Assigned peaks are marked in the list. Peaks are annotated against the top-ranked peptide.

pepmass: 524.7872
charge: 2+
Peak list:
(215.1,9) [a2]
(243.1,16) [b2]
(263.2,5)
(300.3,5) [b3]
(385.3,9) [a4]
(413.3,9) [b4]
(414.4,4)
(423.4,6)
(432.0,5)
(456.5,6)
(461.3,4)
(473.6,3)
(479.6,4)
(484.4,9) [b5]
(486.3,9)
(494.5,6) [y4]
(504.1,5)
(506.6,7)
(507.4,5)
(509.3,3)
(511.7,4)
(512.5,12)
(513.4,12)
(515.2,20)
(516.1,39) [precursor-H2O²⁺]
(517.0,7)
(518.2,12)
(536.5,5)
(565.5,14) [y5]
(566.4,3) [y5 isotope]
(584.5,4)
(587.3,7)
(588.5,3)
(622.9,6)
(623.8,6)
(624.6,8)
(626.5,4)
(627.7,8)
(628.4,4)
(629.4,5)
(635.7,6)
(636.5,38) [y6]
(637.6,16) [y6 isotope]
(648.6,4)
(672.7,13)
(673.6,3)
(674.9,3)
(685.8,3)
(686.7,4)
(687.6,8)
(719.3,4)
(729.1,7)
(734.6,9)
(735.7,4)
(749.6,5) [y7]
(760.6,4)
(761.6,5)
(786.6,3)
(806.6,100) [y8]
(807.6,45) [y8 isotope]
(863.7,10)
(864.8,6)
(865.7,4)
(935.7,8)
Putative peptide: LEGLAAFAEK [0.99]
Modifications: none | Molecular formula: C48H77N11O15 | Error: -0.2 ppm | Share of listed intensity explained: 52% | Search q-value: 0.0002 | Neutral mass: 1047.560 Da

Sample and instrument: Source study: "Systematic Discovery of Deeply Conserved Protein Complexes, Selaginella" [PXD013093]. The sample analysed here came from Selaginella moellendorffii. Sample details: run type: fraction series; material: green tissue; extract: native protein extract, size exclusion chromatography; fraction: SEC fraction 23. Digestion of the proteins employed trypsin. For these measurements the instrument was Orbitrap Fusion Lumos. Fragment m/z values are accurate only to about 0.5.